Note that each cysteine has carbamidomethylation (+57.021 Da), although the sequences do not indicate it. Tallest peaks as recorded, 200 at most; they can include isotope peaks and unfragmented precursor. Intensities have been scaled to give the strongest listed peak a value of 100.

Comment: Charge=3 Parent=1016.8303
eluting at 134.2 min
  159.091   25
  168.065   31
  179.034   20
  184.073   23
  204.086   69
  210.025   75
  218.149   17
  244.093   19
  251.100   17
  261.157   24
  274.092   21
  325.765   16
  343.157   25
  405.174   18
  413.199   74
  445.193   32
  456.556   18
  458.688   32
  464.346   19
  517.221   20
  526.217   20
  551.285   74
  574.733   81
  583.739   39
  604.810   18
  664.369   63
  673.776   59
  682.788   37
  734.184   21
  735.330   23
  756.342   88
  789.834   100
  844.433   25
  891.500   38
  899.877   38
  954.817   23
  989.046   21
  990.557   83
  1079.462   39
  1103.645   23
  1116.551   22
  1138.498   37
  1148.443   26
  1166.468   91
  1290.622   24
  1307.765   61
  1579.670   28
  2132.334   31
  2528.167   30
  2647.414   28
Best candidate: DRFEHACYSPTVDYGFIVQVISMSVK 90%
Mods: only the fixed ones
Elemental formula: C137H206N34O41S2
Error: +5.6 ppm
Intensity explained: 48%
Bonds covered: 12 of 25
Protein: Complement C4 (LOC106573398, A0ABM3EVL7)
Protein positions: 1592-1617
Fragment ions:
251.100 → int YS
261.157 → int FI
343.157 → b(5)++
458.688 → b(7)++
551.285 → y(5)
574.733 → b(9)-H2O++
583.739 → b(9)++
664.369 → y(6)
673.776 → b(11)-H2O++
682.788 → b(11)++
756.342 → b(6)
789.834 → b(13)++
891.500 → y(8)
899.877 → b(15)++
990.557 → y(9)
1103.645 → y(10)
1166.468 → b(9)

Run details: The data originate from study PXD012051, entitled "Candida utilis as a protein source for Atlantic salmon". The sample analysed here came from Salmo salar. Sample details: material: blood plasma. The digest was prepared with trypsin. Note that the instrument was Q Exactive.